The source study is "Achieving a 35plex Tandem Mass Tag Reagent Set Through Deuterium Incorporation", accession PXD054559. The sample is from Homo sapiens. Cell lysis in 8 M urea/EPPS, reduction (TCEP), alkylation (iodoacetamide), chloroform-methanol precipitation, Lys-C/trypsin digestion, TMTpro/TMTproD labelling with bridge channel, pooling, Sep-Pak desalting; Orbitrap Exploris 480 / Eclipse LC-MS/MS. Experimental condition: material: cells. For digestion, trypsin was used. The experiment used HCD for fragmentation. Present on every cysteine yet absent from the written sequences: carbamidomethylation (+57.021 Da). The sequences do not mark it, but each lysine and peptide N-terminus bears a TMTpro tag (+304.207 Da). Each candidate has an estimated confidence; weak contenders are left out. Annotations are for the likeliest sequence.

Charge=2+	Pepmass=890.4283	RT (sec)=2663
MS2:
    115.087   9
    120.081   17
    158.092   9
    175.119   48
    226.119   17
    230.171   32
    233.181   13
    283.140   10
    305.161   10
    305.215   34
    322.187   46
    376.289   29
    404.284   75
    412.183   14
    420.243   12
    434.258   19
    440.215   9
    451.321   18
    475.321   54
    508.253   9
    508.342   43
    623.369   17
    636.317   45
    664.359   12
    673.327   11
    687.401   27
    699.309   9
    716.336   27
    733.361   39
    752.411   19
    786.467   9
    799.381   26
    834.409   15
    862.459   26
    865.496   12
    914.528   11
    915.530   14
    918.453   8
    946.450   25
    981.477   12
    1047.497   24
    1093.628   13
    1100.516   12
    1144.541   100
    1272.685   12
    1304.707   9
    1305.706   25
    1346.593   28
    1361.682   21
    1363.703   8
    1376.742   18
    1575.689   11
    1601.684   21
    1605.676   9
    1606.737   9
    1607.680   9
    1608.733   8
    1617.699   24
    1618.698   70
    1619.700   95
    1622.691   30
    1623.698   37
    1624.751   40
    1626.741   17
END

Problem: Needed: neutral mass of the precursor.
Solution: Evaluating 2 × (m/z − 1.00728) gives 1778.842 Da.

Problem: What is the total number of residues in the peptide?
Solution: Peptide length = 12 residues.

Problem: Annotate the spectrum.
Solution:
ion	m/z
y1+	175.119
y2+	322.187
y4+	508.253
y6+	733.361
y7+	834.409
y8+	981.477
y11+	1346.593
b1+	434.258
b3+	636.317
b4+	799.381
b5+	946.450
b6+	1047.497
b7+	1144.541
y1-NH3+	158.092
y2-NH3+	305.161
y6-NH3+	716.336
a5+	918.453
internal-PQG	283.140
internal-PQGE	412.183
imm(F)	120.081
tag ion	305.215

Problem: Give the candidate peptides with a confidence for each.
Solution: ESDYFTPQGEFR
Match probability: 0.99
Close rivals: none found

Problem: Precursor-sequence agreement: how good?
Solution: The calculated value is m/z 890.4291, and the resulting error is -0.9 ppm.

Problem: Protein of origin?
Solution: Dolichyl-diphosphooligosaccharide--protein glycosyltransferase subunit STT3B (STT3B, Q8TCJ2), residues 692 to 703.